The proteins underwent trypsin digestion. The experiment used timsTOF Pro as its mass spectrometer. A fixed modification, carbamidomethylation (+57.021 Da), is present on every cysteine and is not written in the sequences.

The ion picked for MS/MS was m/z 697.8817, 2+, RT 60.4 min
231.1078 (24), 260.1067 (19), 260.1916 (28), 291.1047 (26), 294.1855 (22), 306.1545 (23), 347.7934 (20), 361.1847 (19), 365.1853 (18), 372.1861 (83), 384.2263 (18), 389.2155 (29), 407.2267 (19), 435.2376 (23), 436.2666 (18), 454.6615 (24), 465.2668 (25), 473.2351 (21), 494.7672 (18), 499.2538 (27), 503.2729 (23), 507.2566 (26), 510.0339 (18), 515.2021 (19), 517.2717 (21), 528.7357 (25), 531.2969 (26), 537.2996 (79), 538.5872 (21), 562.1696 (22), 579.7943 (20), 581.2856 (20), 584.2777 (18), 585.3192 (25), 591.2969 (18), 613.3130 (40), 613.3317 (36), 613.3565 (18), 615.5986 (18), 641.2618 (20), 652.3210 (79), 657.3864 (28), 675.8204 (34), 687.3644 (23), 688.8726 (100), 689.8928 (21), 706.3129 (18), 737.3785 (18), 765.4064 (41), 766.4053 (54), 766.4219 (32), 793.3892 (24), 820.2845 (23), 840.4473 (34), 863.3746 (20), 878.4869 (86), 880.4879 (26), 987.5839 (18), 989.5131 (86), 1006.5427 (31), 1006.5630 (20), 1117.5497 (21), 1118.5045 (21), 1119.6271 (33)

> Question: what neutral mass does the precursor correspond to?
That works out to 1393.749 Da: (m/z − 1.00728) × 2.

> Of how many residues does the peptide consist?
A total of 11 residues.

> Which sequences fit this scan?
QFLQLIDYNIK
Match probability: 99%
Next best: n/a

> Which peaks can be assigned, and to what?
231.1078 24 n/a
260.1067 19 n/a
260.1916 28 y2
291.1047 26 n/a
294.1855 22 n/a
306.1545 23 n/a
347.7934 20 n/a
361.1847 19 n/a
365.1853 18 n/a
372.1861 83 b3-17
384.2263 18 n/a
389.2155 29 b3
407.2267 19 n/a
435.2376 23 n/a
436.2666 18 n/a
454.6615 24 n/a
465.2668 25 n/a
473.2351 21 n/a
494.7672 18 y8-18^2
499.2538 27 b4-18
503.2729 23 n/a
507.2566 26 n/a
510.0339 18 n/a
515.2021 19 n/a
517.2717 21 b4
528.7357 25 n/a
531.2969 26 n/a
537.2996 79 y4
538.5872 21 n/a
562.1696 22 n/a
579.7943 20 n/a
581.2856 20 n/a
584.2777 18 n/a
585.3192 25 n/a
591.2969 18 n/a
613.3130 40 n/a
613.3317 36 b5-17
613.3565 18 n/a
615.5986 18 n/a
641.2618 20 n/a
652.3210 79 y5
657.3864 28 n/a
675.8204 34 n/a
687.3644 23 n/a
688.8726 100 parent-18^2
689.8928 21 n/a
706.3129 18 n/a
737.3785 18 n/a
765.4064 41 y6
766.4053 54 n/a
766.4219 32 n/a
793.3892 24 n/a
820.2845 23 n/a
840.4473 34 b7-18
863.3746 20 n/a
878.4869 86 y7
880.4879 26 n/a
987.5839 18 n/a
989.5131 86 y8-17
1006.5427 31 n/a
1006.5630 20 y8
1117.5497 21 b9-18
1118.5045 21 n/a
1119.6271 33 y9

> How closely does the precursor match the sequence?
That is an error of -8.4 ppm, since the calculated m/z is 697.8876.

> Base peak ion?
You are looking at parent-18^2 at m/z 688.8726, which corresponds to the whole peptide after loss of water.

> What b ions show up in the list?
b3 and b4.

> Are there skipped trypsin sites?
Missed sites: 0.